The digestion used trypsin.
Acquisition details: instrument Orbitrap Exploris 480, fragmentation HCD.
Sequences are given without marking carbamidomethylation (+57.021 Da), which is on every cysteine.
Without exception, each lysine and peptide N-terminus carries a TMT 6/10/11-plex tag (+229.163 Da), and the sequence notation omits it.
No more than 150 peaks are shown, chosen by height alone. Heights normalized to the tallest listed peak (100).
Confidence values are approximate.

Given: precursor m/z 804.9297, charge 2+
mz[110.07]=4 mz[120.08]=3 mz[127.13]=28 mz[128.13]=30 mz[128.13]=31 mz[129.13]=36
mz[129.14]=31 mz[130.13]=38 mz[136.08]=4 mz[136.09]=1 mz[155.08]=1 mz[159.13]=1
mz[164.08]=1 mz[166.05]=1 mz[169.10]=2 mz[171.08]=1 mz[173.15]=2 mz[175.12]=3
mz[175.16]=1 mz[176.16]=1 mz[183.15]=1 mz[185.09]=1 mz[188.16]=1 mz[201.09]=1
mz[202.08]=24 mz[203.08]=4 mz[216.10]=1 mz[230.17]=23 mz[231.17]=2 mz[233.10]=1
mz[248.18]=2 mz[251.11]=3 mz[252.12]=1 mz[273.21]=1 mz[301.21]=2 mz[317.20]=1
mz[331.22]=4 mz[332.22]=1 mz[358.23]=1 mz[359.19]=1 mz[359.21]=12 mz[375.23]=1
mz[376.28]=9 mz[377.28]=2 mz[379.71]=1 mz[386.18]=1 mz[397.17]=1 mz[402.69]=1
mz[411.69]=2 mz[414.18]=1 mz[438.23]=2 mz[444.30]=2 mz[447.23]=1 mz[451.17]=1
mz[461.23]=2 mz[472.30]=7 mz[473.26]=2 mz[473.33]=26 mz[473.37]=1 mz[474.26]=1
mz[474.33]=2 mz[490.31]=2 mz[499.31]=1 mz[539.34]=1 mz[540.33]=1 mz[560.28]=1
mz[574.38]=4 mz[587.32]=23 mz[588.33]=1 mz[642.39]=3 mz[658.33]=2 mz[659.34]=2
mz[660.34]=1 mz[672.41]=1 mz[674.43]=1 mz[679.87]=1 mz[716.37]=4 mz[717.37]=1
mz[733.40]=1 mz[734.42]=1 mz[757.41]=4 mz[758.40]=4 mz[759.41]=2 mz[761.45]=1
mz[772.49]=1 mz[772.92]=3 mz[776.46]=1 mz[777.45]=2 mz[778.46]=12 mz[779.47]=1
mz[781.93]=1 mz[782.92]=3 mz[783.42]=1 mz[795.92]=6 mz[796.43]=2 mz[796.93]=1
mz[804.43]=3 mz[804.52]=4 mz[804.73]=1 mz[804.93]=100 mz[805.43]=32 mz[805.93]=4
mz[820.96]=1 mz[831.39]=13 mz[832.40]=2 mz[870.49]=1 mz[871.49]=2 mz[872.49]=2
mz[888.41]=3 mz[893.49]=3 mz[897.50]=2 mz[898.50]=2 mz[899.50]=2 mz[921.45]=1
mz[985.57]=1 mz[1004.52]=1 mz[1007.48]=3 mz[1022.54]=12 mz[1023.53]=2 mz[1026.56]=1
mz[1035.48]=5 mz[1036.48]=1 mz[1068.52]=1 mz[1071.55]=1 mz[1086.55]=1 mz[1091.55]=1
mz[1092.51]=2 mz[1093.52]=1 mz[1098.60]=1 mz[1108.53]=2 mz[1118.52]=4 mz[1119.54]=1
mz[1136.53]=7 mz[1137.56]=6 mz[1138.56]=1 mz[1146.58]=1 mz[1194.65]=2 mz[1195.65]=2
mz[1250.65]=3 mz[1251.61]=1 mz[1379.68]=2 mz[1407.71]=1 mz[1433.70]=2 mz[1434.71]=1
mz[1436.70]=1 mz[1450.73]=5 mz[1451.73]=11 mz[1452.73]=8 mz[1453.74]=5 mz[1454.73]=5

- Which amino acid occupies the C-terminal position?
  K = lysine.

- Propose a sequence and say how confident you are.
  1. ELN(deam)EDGFTPK	0.99

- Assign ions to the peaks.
  - prec 2+, 804.93
- tag reporter, 130.13
- tag reporter, 129.13
- prec 2+ M+1, 805.43
- tag reporter, 129.14
- tag reporter, 128.13
- tag reporter, 128.13
- tag reporter, 127.13
- y2, 473.33
- b3, 587.32
- cleaved tag, 230.17
- b5, 831.39
- y5, 778.46
- b1, 359.21
- y7, 1022.54
- y1, 376.28
- b8, 1136.53
- b2, 472.30
- prec-H2O 2+, 795.92
- y8, 1137.56
- b7, 1035.48
- prec 2+ M+2, 805.93
- a1, 331.22
- b4, 716.37
- b8-H2O, 1118.52
- y3, 574.38
- b6, 888.41
- y9, 1250.65
- imm. F, 120.08
- y6, 893.49
- a7, 1007.48
- prec-H2O 2+ M+1, 796.43
- a2, 444.30
- cleaved tag M+1, 231.17
- b5 M+1, 832.40
- y1 M+1, 377.28
- y2 M+1, 474.33
- a8, 1108.53
- b3 M+1, 588.33
- y8 M+1, 1138.56
- y8-H2O 2+, 560.28
- b7 M+1, 1036.48
- y8-H2O, 1119.54
- y5 M+1, 779.47
- a1 M+1, 332.22
- prec-H2O 2+ M+2, 796.93
- b4 M+1, 717.37
- y7-H2O, 1004.52